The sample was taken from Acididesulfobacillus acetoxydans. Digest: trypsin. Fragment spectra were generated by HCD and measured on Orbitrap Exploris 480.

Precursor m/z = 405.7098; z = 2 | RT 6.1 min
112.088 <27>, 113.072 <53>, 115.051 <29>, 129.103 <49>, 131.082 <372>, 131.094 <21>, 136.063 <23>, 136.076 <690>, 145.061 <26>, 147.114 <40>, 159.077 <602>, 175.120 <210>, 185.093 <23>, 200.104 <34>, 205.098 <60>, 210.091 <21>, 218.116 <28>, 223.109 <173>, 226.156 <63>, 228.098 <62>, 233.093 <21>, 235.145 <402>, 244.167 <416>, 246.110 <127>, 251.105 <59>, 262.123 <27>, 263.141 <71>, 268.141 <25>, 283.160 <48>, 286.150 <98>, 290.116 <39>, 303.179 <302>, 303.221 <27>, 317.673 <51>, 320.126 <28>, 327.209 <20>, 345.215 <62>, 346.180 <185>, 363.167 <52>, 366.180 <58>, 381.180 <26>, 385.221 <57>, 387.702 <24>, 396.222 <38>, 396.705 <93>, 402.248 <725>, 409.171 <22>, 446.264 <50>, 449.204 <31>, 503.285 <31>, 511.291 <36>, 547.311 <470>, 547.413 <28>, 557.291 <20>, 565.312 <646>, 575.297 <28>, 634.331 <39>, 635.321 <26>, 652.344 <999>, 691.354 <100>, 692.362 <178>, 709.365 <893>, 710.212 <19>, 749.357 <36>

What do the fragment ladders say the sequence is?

A precursor at m/z 405.7098 with charge 2+ means a neutral mass of 809.405 Da.

y series from the C-terminal end, starting value H2O + H+ (19.018):
y1 175.120: +156.102 = R
y2 303.179: +128.059 = Q
y3 402.248: +99.069 = V
y4 565.312: +163.064 = Y
y5 652.344: +87.032 = S
y6 709.365: +57.021 = G
From the end of the y ladder to the whole peptide (MH+): 101.05 = T

Stepping through the b ions from the N-terminus, beginning from a proton (1.007):
b2 159.077: +158.070 = a gap (could be A + S, or G + T, in either order)
b3 246.110: +87.033 = S
b4 409.171: +163.061 = Y
From the last b ion to the whole peptide (MH+, less water): 383.23 = a gap (residues unknown)

The matching sequence is TGSYVQR, which has a calculated mass of 809.403 Da.

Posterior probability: 99%
Fragment ions: 112.088 (immonium R-NH3) | 131.082 (a2) | 136.076 (immonium Y) | 145.061 (GS internal) | 159.077 (b2) | 175.120 (y1) | 218.116 (a3) | 223.109 (SY-CO internal) | 228.098 (b3-H2O) | 233.093 (SY-H2O internal) | 235.145 (YV-CO internal) | 246.110 (b3) | 251.105 (SY internal) | 263.141 (YV internal) | 283.160 (y4²⁺) | 286.150 (y2-NH3) | 303.179 (y2) | 317.673 (y5-H2O²⁺) | 346.180 (y6-H2O²⁺) | 381.180 (a4) | 385.221 (y3-NH3) | 396.705 (prec-H2O²⁺) | 402.248 (y3) | 409.171 (b4) | 565.312 (y4) | 634.331 (y5-H2O) | 635.321 (y5-NH3) | 652.344 (y5) | 691.354 (y6-H2O) | 709.365 (y6)